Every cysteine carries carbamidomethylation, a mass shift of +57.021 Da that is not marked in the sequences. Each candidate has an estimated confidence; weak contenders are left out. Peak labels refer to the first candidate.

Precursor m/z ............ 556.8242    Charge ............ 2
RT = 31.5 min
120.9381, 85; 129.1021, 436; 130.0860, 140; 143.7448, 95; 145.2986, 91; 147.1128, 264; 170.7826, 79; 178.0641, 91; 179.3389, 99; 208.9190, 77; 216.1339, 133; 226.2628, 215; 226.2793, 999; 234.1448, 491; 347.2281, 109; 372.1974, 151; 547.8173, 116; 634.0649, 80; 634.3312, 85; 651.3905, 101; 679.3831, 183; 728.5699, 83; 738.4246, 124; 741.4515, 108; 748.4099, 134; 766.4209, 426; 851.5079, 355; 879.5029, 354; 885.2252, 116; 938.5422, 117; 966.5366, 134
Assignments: 147.1128 -> y1 +K, 234.1448 -> y2 +S, 347.2281 -> y3 +L, 741.4515 -> y7, 372.1974 -> b3 +TNR, 679.3831 -> b6 +PPL, 766.4209 -> b7 +S, 879.5029 -> b8 +L, 966.5366 -> b9 +S, 129.1021 -> y1-H2O, 130.0860 -> y1-NH3, 216.1339 -> y2-H2O, 748.4099 -> b7-H2O, 651.3905 -> a6, 738.4246 -> a7, 851.5079 -> a8, 938.5422 -> a9, 547.8173 -> precursor-H2O^2+
Assignment: TNRPPLSLSK (almost certain)
Monoisotopic mass: 1111.6350 Da
Mass error: -1.0 ppm
Matched intensity: 64%
Order not shown by the fragments: T1-R3, P4-L6

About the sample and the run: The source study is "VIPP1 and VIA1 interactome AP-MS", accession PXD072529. Species listed for the study: Synechocystis sp. PCC 6803 and Chlamydomonas reinhardtii. Recorded for this sample: extract: co-immunoprecipitation eluate, in-gel trypsin digest. The peptides result from digestion with trypsin. Which fragmentation method? HCD.